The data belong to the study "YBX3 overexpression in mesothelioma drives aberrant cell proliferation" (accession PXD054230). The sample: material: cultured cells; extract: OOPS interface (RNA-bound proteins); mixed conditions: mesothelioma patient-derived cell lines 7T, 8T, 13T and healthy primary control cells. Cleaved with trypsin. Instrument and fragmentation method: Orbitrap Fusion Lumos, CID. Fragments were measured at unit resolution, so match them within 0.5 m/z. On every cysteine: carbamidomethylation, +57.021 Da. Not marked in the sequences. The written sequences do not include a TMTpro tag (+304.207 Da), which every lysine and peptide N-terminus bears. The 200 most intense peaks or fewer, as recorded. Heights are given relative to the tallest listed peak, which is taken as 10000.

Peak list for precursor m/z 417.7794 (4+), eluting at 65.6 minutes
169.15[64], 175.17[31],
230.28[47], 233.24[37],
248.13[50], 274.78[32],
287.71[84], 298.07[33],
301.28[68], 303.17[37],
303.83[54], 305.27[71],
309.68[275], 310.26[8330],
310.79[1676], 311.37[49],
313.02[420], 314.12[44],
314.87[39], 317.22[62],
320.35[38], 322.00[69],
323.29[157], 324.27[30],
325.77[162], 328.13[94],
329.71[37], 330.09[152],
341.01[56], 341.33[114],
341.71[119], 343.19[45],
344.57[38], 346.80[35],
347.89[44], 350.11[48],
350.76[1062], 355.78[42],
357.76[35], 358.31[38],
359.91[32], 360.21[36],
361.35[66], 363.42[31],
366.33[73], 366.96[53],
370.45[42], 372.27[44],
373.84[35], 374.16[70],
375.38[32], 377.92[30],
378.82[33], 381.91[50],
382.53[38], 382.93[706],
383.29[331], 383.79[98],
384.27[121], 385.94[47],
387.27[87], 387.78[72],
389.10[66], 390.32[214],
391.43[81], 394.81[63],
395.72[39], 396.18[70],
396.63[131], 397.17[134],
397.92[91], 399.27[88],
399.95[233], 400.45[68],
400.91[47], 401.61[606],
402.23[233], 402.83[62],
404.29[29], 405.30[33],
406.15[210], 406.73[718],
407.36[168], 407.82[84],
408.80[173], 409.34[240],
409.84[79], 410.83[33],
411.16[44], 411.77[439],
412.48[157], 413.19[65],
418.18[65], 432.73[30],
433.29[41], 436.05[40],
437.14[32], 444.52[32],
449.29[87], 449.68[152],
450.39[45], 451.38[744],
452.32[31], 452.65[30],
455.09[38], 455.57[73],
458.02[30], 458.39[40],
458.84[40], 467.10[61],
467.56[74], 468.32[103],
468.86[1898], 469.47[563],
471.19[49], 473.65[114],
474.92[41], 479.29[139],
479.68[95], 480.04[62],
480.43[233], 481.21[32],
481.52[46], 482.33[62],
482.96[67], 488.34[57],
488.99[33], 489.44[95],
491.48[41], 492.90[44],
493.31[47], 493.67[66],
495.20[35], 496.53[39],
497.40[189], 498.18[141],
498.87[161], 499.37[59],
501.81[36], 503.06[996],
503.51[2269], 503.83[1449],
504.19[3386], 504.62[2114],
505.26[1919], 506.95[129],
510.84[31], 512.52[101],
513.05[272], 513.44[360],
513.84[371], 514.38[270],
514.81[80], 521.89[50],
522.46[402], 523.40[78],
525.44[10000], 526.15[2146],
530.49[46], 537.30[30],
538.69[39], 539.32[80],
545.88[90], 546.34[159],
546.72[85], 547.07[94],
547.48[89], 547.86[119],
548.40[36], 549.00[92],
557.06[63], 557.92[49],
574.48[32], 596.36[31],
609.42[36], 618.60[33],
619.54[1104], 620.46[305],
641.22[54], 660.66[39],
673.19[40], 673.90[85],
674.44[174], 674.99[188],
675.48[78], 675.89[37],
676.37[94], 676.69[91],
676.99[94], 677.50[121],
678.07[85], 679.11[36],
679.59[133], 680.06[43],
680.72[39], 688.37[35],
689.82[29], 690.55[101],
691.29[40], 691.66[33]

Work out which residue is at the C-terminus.
It is lysine (K).

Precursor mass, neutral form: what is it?
In daltons, 1667.088, from (m/z − 1.00728) × 4.

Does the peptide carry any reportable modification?
None to report.

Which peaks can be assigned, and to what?
y1 +K (451.38); y2 +A (522.46); y3 +P (619.54); y3^2 (310.26); b4^2 (468.86); b5^2 +I (525.44); y1 iso1 (452.32); y2 iso1 (523.40); y3 iso1 (620.46)

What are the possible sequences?
  KGAAIPAK [0.95]

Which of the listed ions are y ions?
y1, y2 and y3.

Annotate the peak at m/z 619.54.
m/z 619.54 is identified as y3, representing the last 3 residues (PAK), charge 1+.